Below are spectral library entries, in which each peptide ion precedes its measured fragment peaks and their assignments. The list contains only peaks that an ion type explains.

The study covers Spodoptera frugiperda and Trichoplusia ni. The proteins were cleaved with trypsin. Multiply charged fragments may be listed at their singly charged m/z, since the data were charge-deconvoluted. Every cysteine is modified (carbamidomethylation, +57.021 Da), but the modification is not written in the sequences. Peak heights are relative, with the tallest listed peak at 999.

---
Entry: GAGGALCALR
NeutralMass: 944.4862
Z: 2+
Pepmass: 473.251
msms:
  129.066: 452  # b2
  158.092: 226  # a3
  175.119: 999  # y1
  186.087: 345  # b3
  243.110: 111  # b4
  288.203: 120  # y2
  359.240: 229  # y3
  519.271: 940  # y4
  632.355: 801  # y5
  703.392: 262  # y6
  760.414: 251  # y7
  817.435: 813  # y8
Estimated probability: 99%